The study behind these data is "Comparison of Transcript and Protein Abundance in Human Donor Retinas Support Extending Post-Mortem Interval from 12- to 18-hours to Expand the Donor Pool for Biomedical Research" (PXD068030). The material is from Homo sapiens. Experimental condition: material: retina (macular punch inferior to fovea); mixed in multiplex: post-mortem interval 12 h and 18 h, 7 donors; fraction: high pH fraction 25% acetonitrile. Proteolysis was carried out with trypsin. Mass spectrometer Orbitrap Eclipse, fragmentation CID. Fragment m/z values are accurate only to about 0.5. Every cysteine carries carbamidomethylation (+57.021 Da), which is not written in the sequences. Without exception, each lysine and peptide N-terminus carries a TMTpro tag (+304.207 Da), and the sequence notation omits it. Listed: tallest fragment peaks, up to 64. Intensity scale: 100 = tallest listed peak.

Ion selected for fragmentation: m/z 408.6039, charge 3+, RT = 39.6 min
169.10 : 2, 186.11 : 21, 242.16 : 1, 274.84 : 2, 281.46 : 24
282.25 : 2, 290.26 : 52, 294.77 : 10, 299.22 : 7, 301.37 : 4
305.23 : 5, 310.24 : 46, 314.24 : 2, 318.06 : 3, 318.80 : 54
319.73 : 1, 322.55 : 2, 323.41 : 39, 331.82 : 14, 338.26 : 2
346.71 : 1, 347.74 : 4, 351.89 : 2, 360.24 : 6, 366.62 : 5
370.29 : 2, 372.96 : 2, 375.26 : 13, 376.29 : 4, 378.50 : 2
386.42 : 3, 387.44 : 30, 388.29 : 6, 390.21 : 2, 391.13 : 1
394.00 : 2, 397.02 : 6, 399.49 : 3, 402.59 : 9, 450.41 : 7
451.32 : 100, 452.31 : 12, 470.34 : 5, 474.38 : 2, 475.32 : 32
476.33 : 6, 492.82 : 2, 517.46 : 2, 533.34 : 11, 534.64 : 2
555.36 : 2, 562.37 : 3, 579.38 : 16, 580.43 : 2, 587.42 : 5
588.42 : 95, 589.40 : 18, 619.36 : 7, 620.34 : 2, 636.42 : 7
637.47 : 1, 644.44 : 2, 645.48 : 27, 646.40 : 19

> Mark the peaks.
451.32 [y1]; 579.38 [y3]; 290.26 [y3++]; 636.42 [y4]; 318.80 [y4++]; 375.26 [y5++]; 475.32 [b2]; 588.42 [b3]; 294.77 [b3++]; 645.48 [b4]; 323.41 [b4++]; 387.44 [b6++]; 562.37 [y3-NH3]; 402.59 [precursor-H2O+++]; 452.31 [y1 M+1]; 476.33 [b2 M+1]; 580.43 [y3 M+1]; 589.40 [b3 M+1]; 637.47 [y4 M+1]

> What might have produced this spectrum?
GLLGAGK (90%)

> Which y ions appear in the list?
y1, y3, y4 and y5.

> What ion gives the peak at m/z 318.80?
m/z 318.80 is labelled y4++, which refers to the last 4 residues (GAGK), charge 2+.

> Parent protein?
Alpha-mannosidase 2C1 (MAN2C1, Q9NTJ4), residues 152 to 158.

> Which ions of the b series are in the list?
b2, b3, b4 and b6.